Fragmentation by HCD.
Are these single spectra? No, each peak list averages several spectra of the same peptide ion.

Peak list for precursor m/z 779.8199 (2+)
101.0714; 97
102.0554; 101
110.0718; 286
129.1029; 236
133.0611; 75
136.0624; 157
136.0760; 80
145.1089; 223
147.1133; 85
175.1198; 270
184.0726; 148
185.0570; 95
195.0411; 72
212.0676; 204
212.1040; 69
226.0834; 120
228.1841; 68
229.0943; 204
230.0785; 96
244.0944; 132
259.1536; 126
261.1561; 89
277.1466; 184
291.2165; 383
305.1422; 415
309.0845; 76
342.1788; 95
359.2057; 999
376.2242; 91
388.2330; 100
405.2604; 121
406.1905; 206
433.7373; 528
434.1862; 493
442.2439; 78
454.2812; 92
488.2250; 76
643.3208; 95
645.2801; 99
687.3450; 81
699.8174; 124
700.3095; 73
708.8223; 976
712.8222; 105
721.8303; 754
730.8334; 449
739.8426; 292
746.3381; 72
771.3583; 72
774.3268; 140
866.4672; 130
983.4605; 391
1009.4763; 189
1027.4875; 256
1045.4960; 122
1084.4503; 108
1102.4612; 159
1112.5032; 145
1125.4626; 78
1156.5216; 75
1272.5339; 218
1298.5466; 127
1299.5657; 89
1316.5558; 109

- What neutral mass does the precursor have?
  Take the m/z, subtract 1.00728, multiply what remains by 2, and you get 1557.625 Da.

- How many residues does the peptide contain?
  The peptide has 12 residues.

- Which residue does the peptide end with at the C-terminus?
  R, that is, arginine.

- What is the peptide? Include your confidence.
  (itraq4)-C(cam)EPNEGSTT(ph)PSR
Confidence: strong, 85%
Other possibilities: (itraq4)-C(cam)EPNEGS(ph)TTPSR [very weak, 10%]
The site of the modification is ambiguous.

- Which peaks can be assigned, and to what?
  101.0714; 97 unknown
102.0554; 101 imm(E)
110.0718; 286 unknown
129.1029; 236 unknown
133.0611; 75 unknown
136.0624; 157 unknown
136.0760; 80 unknown
145.1089; 223 whole tag
147.1133; 85 unknown
175.1198; 270 y1+
184.0726; 148 unknown
185.0570; 95 unknown
195.0411; 72 unknown
212.0676; 204 unknown
212.1040; 69 unknown
226.0834; 120 unknown
228.1841; 68 unknown
229.0943; 204 unknown
230.0785; 96 unknown
244.0944; 132 unknown
259.1536; 126 unknown
261.1561; 89 unknown
277.1466; 184 a1+
291.2165; 383 unknown
305.1422; 415 b1+
309.0845; 76 unknown
342.1788; 95 y3-NH3+
359.2057; 999 y3+
376.2242; 91 unknown
388.2330; 100 unknown
405.2604; 121 unknown
406.1905; 206 a2+
433.7373; 528 unknown
434.1862; 493 b2+
442.2439; 78 y4-H3PO4+
454.2812; 92 unknown
488.2250; 76 unknown
643.3208; 95 unknown
645.2801; 99 b4+
687.3450; 81 y7-H3PO4+
699.8174; 124 unknown
700.3095; 73 unknown
708.8223; 976 unknown
712.8222; 105 unknown
721.8303; 754 unknown
730.8334; 449 p-H3PO4++
739.8426; 292 unknown
746.3381; 72 a5+
771.3583; 72 unknown
774.3268; 140 b5+
866.4672; 130 unknown
983.4605; 391 unknown
1009.4763; 189 unknown
1027.4875; 256 y10-H3PO4+
1045.4960; 122 unknown
1084.4503; 108 unknown
1102.4612; 159 b9-H3PO4+
1112.5032; 145 unknown
1125.4626; 78 y10+
1156.5216; 75 y11-H3PO4+
1272.5339; 218 unknown
1298.5466; 127 unknown
1299.5657; 89 unknown
1316.5558; 109 unknown

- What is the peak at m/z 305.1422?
  Ion: b1+. m/z: 305.1422. Corresponds to the first residue (C), charge 1+.

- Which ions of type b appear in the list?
  b1, b2, b4 and b5.